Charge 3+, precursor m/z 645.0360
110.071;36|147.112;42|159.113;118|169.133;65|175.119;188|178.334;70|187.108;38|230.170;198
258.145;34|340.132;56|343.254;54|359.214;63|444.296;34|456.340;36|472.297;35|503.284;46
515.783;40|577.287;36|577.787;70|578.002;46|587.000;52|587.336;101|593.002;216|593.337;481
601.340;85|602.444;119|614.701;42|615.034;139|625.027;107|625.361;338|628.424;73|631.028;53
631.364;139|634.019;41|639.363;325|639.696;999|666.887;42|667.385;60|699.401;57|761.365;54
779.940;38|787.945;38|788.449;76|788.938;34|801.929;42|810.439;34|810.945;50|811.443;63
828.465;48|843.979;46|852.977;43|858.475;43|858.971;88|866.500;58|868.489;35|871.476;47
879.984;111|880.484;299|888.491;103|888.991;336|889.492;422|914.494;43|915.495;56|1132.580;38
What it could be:
1) [TMT6plex]-ELEC[Carbamidomethyl]IREIK[TMT6plex]ER, 99%
Modifications: a TMT 6/10/11-plex tag on the N-terminus, carbamidomethylation on C4 and a TMT 6/10/11-plex tag on K9 | Chemical formula: C77[13C]8H147N21[15N]2O25S | Calculated monoisotopic mass: 1932.0868 Da | Error: -0.3 ppm | Matched intensity: 19% | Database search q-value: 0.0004 | Source protein: GMP synthase [glutamine-hydrolyzing] (GMPS, P49915) | Protein positions: 223-233 | Species: Homo sapiens
Fragment matches: 175.119 y1, 666.887 y8^2, 787.945 y10^2, 359.214 b1, 472.297 b2, 601.340 b3, 761.365 b4, 515.783 b6^2, 879.984 b10^2, 871.476 b10-NH3^2, 444.296 a2, 639.363 parent-NH3^3, 230.170 whole tag, 667.385 y8^2 13C

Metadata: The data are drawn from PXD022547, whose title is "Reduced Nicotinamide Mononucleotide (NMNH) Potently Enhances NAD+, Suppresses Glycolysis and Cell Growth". Sample: Homo sapiens. Sample conditions: material: cultured cells. Peptides were generated by digestion with trypsin. Instrument: Orbitrap Fusion Lumos; fragmentation: HCD.